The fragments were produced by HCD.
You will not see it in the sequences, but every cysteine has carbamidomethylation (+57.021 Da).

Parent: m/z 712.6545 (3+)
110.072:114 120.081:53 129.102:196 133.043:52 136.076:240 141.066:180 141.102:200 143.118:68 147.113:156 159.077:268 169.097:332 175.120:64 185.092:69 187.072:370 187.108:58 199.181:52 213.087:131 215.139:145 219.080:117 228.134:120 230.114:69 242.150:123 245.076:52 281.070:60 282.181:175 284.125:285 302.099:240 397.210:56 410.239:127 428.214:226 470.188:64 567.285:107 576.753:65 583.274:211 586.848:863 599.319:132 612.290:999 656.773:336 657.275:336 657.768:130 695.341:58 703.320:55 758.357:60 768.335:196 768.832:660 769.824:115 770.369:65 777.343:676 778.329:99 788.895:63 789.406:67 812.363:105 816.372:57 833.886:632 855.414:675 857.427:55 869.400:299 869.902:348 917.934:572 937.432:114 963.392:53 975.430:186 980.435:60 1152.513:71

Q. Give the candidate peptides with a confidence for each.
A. GEDPALQICCHPGCTPRPA
Certainty: very strong, 99%
Alternative assignments: none found

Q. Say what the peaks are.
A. y2 187.108, y7 758.357, y8 855.414, y8++ 428.214, y10 1152.513, y10++ 576.753, y11++ 656.773, y13++ 777.343, y14++ 833.886, y15++ 869.400, y16++ 917.934, y16+++ 612.290, b2 187.072, b3 302.099, b5 470.188, b6 583.274, b17++ 975.430, y2-H2O 169.097, y13-H2O++ 768.335, y13-NH3++ 768.832, a2 159.077, DP-CO internal 185.092, DP internal 213.087, LQ internal 242.150, ED internal 245.076, PAL internal 282.181, DPA internal 284.125, DPAL internal 397.210, PALQ internal 410.239, imm H 110.072, imm C(cam) 133.043, y11++ 13C 657.275, y15++ 13C 869.902